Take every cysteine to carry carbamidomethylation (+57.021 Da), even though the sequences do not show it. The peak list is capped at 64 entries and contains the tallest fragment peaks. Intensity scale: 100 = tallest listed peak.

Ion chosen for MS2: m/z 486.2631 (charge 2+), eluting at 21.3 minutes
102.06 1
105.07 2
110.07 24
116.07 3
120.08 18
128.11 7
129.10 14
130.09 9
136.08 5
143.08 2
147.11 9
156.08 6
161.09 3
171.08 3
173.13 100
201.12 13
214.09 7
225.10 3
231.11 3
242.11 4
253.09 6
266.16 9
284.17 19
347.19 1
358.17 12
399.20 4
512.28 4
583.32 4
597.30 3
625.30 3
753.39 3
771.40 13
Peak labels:
y1 +K	147.11
y2 +H	284.17
y3 +D	399.20
y4 +L	512.28
y5 +A	583.32
y7 +ST	771.40
b2 +SI	201.12
y1-H2O	129.10
y1-NH3	130.09
y2-H2O	266.16
y7-H2O	753.39
a2	173.13
int(DH-CO)	225.10
int(DH)	253.09
H immonium	110.07
Sequence: SISTALDHK (near certain)
Modified residues: none; Calculated monoisotopic mass: 970.5084 Da; Mass error: +3.4 ppm; Matched intensity: 73%; Cleavages seen: 6 of 8; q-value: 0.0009; From protein: Apolipoprotein B (APOB, A0A3Q2HRX3); Residues: 1953-1961; Precursor neutral mass: 970.512 Da

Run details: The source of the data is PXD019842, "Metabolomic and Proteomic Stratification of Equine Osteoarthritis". Species: Equus caballus. Experimental condition: material: synovial fluid; extract: native (no depletion). Digestion: trypsin. Spectra from Q Exactive.